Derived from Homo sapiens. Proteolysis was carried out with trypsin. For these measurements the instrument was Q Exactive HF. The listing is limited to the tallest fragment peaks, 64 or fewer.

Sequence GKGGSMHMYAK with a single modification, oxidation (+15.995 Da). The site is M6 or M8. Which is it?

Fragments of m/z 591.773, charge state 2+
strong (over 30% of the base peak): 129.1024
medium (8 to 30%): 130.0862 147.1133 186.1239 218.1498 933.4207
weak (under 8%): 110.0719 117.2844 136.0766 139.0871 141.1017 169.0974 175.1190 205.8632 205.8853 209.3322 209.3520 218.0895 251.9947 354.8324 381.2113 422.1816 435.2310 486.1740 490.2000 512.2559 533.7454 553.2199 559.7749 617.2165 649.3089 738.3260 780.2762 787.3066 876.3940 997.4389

The peptide is GKGGSM(ox)HMYAK, with the modification on M6. Judged by y4 at 512.2559 and y5 at 649.3089, the fit is to M6 and not to M8.

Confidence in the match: 0.99
Peak labels:
m/z 110.07: imm(H)
m/z 129.10: y1-H2O
m/z 130.09: y1-NH3
m/z 136.08: imm(Y)
m/z 147.11: y1
m/z 169.10: b2-NH3
m/z 186.12: b2
m/z 218.15: y2
m/z 381.21: y3
m/z 512.26: y4
m/z 559.77: prec-CH4SO 2+
m/z 649.31: y5
m/z 933.42: y9-CH4SO
m/z 997.44: y9